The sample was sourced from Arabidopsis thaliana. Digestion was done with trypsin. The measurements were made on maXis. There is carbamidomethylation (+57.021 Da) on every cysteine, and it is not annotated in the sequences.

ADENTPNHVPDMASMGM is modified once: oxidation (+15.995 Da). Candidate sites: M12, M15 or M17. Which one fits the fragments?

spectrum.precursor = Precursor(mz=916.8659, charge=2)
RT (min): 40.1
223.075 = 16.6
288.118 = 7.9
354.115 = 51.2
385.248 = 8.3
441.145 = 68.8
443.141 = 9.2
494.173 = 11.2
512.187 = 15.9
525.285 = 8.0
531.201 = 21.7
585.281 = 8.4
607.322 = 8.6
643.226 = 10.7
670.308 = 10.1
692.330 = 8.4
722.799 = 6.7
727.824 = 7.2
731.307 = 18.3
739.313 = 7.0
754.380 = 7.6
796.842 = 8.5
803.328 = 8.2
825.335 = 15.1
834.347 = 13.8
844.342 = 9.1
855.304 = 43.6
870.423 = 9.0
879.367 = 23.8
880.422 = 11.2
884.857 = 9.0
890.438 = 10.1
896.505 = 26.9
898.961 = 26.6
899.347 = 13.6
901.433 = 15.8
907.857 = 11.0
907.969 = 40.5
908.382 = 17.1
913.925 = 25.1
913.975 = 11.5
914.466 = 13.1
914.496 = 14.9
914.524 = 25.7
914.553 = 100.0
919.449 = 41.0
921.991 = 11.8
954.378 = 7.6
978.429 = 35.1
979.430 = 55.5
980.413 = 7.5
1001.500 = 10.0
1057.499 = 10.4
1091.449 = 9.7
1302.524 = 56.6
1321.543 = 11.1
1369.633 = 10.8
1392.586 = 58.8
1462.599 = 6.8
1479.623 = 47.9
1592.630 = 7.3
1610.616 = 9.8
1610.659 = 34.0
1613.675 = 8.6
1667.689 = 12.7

A modification at M17 accounts for y2 at 223.075, b16 2+ at 834.347 and b15 at 1610.659, whereas one at M15 does not. With the modification on M17 there is a fit to y3 at 354.115, y4 at 441.145 and b13 at 1392.586; with it on M12 there is not. The modification is assigned to M17: ADENTPNHVPDMASMGM(+15.99).

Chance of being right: 99%
Explained peaks: 223.075 -> y2, 288.118 -> a3, 354.115 -> y3, 441.145 -> y4, 494.173 -> y5-H2O, 512.187 -> y5, 531.201 -> b5, 643.226 -> y6, 731.307 -> b14-H2O 2+, 796.842 -> b15-H2O 2+, 825.335 -> b16-H2O 2+, 834.347 -> b16 2+, 855.304 -> y8, 879.367 -> b8, 907.857 -> precursor-H2O 2+, 954.378 -> y9, 978.429 -> b9, 1091.449 -> y10, 1302.524 -> y12, 1321.543 -> b12, 1392.586 -> b13, 1462.599 -> b14-NH3, 1479.623 -> b14, 1592.630 -> b15-H2O, 1610.659 -> b15, 1667.689 -> b16